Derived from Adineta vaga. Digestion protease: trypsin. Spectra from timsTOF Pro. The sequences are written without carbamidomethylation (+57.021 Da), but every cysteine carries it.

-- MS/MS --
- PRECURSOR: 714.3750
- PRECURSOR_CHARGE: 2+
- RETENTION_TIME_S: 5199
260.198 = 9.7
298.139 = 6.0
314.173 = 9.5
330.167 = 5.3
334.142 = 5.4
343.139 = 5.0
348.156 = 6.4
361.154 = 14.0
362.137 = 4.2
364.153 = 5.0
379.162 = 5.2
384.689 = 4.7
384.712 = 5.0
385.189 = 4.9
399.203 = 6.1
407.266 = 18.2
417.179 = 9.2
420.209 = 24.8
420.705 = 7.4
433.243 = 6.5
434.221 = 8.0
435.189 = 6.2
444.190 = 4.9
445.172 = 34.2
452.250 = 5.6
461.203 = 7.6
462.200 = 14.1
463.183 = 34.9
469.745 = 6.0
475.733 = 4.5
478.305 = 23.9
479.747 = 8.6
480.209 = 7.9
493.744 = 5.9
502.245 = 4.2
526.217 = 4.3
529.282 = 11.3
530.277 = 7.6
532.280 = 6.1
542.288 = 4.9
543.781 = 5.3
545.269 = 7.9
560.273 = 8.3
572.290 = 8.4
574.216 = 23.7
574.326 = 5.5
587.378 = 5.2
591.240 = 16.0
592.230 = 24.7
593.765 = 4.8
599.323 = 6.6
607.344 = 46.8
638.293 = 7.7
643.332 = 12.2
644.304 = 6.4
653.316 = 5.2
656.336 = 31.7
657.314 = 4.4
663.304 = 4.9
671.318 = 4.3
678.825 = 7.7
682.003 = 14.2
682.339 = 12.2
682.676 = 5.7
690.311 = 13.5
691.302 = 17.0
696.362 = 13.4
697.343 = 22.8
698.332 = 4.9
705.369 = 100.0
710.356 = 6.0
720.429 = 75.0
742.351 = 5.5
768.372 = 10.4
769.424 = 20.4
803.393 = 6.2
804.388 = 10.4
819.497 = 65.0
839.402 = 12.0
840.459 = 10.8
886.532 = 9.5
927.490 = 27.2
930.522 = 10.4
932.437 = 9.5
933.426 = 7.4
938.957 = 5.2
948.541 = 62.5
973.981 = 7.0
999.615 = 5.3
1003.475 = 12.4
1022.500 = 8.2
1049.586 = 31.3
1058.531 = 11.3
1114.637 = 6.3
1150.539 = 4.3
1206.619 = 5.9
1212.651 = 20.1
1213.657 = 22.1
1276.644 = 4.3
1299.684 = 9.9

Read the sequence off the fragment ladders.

For the precursor at m/z 714.3750 in charge state 2+, the neutral mass is 1426.735 Da.

y ions in order from the C-terminus, measured from water plus a proton (19.018):
y2 260.198: +241.180 = possibly K + L/I
y3 407.266: +147.068 = F
y4 478.305: +71.039 = A
y5 607.344: +129.039 = E
y6 720.429: +113.085 = L/I
y7 819.497: +99.068 = V
y8 948.541: +129.044 = perhaps E
y9 1049.586: +101.045 = T
y10 1212.651: +163.065 = Y
y11 1299.684: +87.033 = S
From the last y ion to the intact peptide (MH+): 128.06 = Q

The b series goes from the N-terminus, and its starting value is a proton (1.007):
b(n) 379.162: +378.155 = a stretch of undetermined residues
b(n) 480.209: +101.047 = T

Together the steps give QSYT{129.044}VLEAF{241.180}, with each open stretch written as its mass. L stands for leucine or isoleucine, which have the same mass.

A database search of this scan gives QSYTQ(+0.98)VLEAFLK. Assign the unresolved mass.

129.044: Q(+0.98), 129.043 by calculation
241.180: LK, 241.179 by calculation
Whole peptide: calculated 1426.734 Da, measured 1426.735.

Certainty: 99%
Peaks accounted for: y2 260.20 | y3 407.27 | y4 478.31 | y5 607.34 | y6 720.43 | y7 819.50 | y8 948.54 | y9 1049.59 | y10 1212.65 | y11 1299.68 | b3 379.16 | b4 480.21 | y8-H2O 930.52 | b3-H2O 361.15 | b3-NH3 362.14 | b4-H2O 462.20 | b4-NH3 463.18 | b5-H2O 591.24 | b5-NH3 592.23 | b6-H2O 690.31 | b7-H2O 803.39 | b8-H2O 932.44 | b8-NH3 933.43 | b9-H2O 1003.48 | b10-H2O 1150.54 | parent-H2O++ 705.37 | internal-LEA 314.17 | internal-TQ(+0.98)V 330.17 | internal-EAF 348.16 | y10 M+1 1213.66